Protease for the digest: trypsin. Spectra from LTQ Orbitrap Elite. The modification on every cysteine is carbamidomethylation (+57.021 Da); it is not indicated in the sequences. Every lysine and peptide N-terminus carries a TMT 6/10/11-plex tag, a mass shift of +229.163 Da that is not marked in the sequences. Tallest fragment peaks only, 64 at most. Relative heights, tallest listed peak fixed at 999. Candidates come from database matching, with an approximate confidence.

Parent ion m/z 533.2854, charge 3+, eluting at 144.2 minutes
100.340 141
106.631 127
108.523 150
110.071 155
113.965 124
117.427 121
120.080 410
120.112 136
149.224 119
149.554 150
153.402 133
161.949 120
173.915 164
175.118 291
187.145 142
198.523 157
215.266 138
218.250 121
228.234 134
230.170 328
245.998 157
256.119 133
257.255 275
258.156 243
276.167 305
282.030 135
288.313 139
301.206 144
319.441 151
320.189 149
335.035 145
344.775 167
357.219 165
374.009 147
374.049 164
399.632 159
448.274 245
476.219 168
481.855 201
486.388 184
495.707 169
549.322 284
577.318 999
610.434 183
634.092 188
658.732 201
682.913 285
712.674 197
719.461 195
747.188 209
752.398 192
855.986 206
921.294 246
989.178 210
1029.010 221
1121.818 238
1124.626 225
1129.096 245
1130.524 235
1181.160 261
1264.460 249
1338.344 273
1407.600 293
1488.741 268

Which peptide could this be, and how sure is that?
AFEPATFTIDTR
Est. probability: 98%

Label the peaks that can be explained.
577.32 [b3]; 120.08 [Imm-F]; 230.17 [cleaved tag]; 276.17 [y2]; 175.12 [y1]; 549.32 [a3]; 448.27 [b2]; 258.16 [y2-H2O]; 752.40 [y6]; 301.21 [b1]

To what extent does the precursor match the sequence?
We calculate m/z 533.2856, so the error is -0.4 ppm.

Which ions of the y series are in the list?
y1, y2 and y6.

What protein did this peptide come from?
Calponin-homology (CH) domain-containing protein (MGAL_10B092334B, A0A8B6CEG0), residues 1304 to 1315.

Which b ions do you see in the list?
b1, b2 and b3.